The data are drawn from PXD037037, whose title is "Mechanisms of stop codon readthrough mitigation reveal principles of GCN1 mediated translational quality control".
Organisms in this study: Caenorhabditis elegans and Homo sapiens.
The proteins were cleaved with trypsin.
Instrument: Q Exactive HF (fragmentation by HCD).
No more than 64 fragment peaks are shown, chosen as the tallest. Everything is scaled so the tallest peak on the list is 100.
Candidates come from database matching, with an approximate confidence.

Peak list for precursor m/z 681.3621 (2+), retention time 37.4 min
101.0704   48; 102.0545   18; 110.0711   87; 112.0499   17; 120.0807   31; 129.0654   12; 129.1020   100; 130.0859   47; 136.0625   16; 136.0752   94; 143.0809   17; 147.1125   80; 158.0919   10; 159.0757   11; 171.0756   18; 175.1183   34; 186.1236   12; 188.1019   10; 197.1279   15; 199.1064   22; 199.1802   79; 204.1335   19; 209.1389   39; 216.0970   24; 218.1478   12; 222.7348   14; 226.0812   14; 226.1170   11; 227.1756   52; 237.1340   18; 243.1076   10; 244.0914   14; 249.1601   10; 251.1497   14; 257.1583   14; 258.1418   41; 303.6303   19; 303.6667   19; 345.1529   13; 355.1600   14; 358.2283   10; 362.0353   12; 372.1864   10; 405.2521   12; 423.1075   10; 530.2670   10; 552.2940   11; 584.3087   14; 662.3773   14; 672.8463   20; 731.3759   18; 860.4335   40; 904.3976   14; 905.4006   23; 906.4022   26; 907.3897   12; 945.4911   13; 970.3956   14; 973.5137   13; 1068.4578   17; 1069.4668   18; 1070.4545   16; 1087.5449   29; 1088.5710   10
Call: QRVEAFELNQK (almost certain)
Elemental formula: C59H96N18O19; Theoretical neutral mass: 1360.7099 Da; Precursor error: -0.2 ppm; Intensity explained: 35%; Bond coverage: 6 of 10; From protein: Centriole and centriolar satellite protein OFD1 (OFD1, O75665); Protein positions: 305-315; Organism: Homo sapiens
Fragment matches: a1 = 101.07 | imm E = 102.05 | imm F = 120.08 | y1-H2O = 129.10 | y1-NH3 = 130.09 | y1 = 147.11 | y2-H2O = 257.16 | y2-NH3 = 258.14 | y3-NH3 = 372.19 | y9-H2O^2 = 530.27 | b5 = 584.31 | prec-NH3^2 = 672.85 | b6 = 731.38 | b7 = 860.43 | b8 = 973.51 | b9 = 1087.54